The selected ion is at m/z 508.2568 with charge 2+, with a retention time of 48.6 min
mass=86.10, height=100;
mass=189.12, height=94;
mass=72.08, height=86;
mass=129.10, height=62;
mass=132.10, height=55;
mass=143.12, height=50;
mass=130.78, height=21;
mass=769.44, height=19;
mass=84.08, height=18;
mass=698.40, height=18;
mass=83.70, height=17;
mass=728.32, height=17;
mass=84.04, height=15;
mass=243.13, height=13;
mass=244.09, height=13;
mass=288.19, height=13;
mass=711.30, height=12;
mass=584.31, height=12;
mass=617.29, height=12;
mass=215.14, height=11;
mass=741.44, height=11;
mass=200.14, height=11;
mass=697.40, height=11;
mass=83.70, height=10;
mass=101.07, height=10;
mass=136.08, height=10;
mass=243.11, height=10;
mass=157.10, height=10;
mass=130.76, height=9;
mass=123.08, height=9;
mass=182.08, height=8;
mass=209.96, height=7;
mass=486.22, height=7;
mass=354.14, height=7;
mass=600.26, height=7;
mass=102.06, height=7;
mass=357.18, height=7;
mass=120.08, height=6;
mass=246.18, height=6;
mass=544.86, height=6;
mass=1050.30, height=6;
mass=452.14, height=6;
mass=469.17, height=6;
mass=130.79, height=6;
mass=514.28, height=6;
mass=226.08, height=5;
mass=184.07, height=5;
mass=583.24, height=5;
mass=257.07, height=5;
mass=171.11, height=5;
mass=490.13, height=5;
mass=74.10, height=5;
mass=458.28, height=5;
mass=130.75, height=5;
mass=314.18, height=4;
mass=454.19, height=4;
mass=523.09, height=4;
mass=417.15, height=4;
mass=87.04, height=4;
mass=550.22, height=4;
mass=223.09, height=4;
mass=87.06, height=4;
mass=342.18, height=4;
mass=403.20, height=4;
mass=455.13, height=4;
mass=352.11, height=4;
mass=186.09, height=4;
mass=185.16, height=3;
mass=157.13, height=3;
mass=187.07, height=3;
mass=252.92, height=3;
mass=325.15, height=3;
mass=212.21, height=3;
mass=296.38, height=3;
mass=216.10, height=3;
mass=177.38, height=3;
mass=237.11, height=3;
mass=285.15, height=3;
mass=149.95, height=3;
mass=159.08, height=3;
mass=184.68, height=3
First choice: IENEGGQVGL (0.99)
Modified residues: none | Molecular formula: C42H70N12O17 | Calculated monoisotopic mass: 1014.4982 Da | Share of listed intensity explained: 59% | Backbone bonds with an ion: 7 of 9 | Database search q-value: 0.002 | Protein: Adhesion G protein-coupled receptor E5 (ADGRE5, P48960) | Position in protein: 601-610 | Order not shown by the fragments: I1-E2
Peak annotations:
* 72.08 = imm V
* 84.04 = imm E-H2O
* 86.10 = imm L/I
* 87.06 = imm N
* 101.07 = imm Q
* 102.06 = imm E
* 129.10 = int. VG-CO
* 132.10 = y1
* 157.10 = int. VG
* 159.08 = int. EG-CO
* 171.11 = y2-H2O
* 186.09 = int. GQ
* 187.07 = int. EG
* 189.12 = y2
* 215.14 = a2
* 216.10 = int. EN-CO
* 226.08 = int. EN-H2O
* 243.11 = int. GGQ
* 243.13 = b2
* 244.09 = int. EN
* 285.15 = int. GQV
* 288.19 = y3
* 342.18 = int. GGQV
* 357.18 = b3
* 486.22 = b4
* 583.24 = b6-NH3
* 600.26 = b6
* 711.30 = b7-NH3
* 728.32 = b7

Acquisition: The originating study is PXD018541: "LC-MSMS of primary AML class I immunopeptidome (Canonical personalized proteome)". Sampled organism(s): Homo sapiens. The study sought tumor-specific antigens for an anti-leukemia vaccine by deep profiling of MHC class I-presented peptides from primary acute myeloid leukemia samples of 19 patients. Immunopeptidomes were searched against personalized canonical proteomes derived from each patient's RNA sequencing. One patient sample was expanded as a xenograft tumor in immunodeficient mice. The sample: material: leukemic blasts; clinical group: acute myeloid leukemia; extract: MHC class I peptides. Digestion protocol: none (no protease). Which instrument? Q Exactive HF.